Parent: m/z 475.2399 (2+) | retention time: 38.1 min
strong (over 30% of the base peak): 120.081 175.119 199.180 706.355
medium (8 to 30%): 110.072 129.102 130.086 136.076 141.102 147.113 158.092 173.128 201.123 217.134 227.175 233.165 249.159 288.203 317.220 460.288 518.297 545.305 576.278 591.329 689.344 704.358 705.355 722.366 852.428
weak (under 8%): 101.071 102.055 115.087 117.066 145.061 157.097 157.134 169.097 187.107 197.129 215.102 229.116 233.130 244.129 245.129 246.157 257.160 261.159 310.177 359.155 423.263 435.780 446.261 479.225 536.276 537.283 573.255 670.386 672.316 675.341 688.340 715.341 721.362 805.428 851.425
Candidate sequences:
#1 SGVDMSVVR, probability 99%
PTMs: none
Precursor error: -4.9 ppm
Source protein: 3-hydroxy-3-methylglutaryl-coenzyme A reductase (Hmgcr, P14773)
Position in protein: 270-278
Protein's organism: Drosophila melanogaster
Measured neutral mass: 948.465 Da
Order taken from the database: S1-G2, S6-V8
Matched peaks:
117.066 → a_2
145.061 → b_2
158.092 → y_1-NH3
175.119 → y_1
244.129 → b_3
257.160 → y_2-NH3
359.155 → b_4
460.288 → y_4
591.329 → y_5
688.340 → y_6-H2O
706.355 → y_6
805.428 → y_7

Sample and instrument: The biological source of the sample is Drosophila melanogaster. Protein digestion was performed with trypsin. The mass spectrometer used was Q Exactive, with HCD as the fragmentation method.